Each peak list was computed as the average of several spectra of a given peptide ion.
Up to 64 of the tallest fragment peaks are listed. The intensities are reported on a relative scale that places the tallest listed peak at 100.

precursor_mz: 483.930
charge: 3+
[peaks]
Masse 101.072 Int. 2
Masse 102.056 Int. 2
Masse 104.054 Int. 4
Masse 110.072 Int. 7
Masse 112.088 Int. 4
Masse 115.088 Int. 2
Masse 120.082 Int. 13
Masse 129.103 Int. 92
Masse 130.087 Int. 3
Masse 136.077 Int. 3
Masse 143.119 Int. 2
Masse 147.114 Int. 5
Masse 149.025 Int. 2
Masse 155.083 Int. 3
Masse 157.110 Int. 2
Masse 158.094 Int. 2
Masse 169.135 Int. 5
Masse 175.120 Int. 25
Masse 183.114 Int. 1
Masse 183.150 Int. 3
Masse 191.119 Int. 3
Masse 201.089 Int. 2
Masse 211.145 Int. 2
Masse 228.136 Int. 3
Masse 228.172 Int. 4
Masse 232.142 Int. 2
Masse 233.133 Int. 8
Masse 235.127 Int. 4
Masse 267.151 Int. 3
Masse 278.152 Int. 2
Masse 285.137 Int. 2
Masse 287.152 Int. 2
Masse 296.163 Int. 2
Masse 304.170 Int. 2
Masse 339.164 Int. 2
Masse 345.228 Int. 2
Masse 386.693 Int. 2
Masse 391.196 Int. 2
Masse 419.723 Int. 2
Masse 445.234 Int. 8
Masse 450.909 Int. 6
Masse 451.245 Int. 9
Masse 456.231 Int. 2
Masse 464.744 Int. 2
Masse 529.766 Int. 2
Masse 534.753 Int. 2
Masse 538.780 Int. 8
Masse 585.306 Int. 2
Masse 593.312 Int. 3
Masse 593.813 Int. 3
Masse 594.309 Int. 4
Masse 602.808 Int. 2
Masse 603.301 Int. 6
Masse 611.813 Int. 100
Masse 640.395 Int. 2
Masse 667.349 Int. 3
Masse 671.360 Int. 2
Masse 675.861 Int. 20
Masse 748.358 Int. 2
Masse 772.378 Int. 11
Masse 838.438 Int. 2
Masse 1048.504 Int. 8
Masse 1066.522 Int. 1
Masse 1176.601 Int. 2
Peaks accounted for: y1 +R = 175.12, y3 +TD = 391.20, y6 +PHF = 772.38, y6++ = 386.69, y7++ +R = 464.74, y9++ +FF = 611.81, y10++ +K = 675.86, y10+++ = 450.91, b2 +VK = 228.17, y1-H2O = 157.11, y1-NH3 = 158.09, y7-NH3++ = 456.23, y8-NH3++ = 529.77, y9-H2O++ = 602.81, y9-NH3++ = 603.30, y10-NH3++ = 667.35, b2-NH3 = 211.15, internal HF = 285.14, internal FFR = 451.25, Imm-H = 110.07, Imm-R-NH3 = 112.09, Imm-F = 120.08
Best match: VKFFRPHFTDR, probability 99%
Formula: C69H100N20O15 | Theoretical neutral mass: 1448.7677 Da | Intensity explained: 51% | Taxon: Escherichia coli

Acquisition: Material from Escherichia coli was analysed. Note that fragmentation was by HCD.